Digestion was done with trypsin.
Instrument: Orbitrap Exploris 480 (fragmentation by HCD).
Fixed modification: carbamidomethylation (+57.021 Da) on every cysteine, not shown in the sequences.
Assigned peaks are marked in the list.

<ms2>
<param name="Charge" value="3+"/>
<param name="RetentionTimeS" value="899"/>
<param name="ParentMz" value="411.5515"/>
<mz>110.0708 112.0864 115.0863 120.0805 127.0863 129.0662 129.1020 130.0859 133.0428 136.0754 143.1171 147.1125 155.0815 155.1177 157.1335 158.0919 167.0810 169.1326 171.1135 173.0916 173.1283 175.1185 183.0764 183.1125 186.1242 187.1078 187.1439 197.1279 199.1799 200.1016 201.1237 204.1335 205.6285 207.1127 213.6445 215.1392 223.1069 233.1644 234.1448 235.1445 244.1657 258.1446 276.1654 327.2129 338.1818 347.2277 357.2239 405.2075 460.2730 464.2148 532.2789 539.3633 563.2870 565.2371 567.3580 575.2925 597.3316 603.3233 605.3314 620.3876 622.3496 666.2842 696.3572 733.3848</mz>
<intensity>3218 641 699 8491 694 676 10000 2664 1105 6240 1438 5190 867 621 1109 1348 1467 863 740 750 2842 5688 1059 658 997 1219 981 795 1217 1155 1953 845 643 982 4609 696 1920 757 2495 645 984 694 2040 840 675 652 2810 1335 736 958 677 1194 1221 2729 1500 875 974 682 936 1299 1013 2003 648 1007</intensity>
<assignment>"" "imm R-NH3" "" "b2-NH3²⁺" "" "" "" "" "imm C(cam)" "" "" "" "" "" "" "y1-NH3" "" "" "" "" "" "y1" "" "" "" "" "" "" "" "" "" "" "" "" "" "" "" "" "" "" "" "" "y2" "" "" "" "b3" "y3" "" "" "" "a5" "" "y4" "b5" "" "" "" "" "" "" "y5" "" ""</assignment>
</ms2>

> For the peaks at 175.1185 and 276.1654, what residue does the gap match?
The match is threonine (T): gap 101.0469, residue mass 101.0477.

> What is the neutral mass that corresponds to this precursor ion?
Taking the proton mass 1.00728 off the m/z and then multiplying by 3 gives 1231.633 Da.

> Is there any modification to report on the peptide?
Nope.

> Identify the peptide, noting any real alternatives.
VRTPLTCETR - 99%

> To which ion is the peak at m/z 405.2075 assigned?
The identity of the m/z 405.2075 peak is y3: the last 3 residues (ETR), charge 1+.

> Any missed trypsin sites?
1 altogether: after R2.

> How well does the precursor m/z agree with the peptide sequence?
Taking 411.5520 as the calculated m/z, the error equals -1.3 ppm.